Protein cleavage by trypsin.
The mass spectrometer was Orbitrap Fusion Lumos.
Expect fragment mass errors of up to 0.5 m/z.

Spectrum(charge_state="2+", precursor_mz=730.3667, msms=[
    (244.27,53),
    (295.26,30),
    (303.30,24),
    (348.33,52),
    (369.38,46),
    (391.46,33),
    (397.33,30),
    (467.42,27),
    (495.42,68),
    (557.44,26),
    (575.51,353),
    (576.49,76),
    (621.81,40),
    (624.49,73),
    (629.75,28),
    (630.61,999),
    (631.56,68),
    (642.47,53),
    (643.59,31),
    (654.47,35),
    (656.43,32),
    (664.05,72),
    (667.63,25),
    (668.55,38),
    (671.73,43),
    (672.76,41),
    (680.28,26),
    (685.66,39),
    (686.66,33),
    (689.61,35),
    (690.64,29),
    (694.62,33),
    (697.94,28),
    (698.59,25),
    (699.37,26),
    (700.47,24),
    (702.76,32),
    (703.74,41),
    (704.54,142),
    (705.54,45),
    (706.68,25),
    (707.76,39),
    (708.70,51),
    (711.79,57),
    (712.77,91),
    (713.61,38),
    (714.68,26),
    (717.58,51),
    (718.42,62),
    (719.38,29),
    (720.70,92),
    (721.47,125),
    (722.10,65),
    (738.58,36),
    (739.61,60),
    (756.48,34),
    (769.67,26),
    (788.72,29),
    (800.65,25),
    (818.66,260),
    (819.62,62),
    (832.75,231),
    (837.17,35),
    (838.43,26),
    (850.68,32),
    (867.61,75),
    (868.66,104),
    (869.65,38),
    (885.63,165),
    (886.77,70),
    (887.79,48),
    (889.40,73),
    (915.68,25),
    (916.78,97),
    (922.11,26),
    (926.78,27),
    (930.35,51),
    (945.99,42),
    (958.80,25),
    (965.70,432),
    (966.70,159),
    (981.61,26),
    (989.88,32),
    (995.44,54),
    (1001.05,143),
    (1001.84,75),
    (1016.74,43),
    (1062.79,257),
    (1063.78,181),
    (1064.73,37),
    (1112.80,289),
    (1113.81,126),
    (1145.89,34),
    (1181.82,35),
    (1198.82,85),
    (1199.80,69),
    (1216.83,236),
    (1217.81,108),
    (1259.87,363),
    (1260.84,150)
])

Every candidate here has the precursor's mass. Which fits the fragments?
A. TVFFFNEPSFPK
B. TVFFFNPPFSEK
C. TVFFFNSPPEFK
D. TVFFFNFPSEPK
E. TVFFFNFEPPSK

Candidate A, TVFFFNEPSFPK.

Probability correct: 99%
Explained peaks: 391.46 y3, 575.51 y5, 704.54 y6, 818.66 y7, 965.70 y8, 1112.80 y9, 1259.87 y10, 630.61 y10²⁺, 348.33 b3, 495.42 b4, 642.47 b5, 756.48 b6, 885.63 b7, 1216.83 b10, 800.65 y7-H2O, 624.49 b5-H2O, 738.58 b6-H2O, 739.61 b6-NH3, 867.61 b7-H2O, 868.66 b7-NH3, 1198.82 b10-H2O, 467.42 a4, 721.47 prec-H2O²⁺, 576.49 y5+i, 705.54 y6+i, 819.62 y7+i, 869.65 b7-NH3+i, 886.77 b7+i, 966.70 y8+i, 1113.81 y9+i, 1217.81 b10+i, 1260.84 y10+i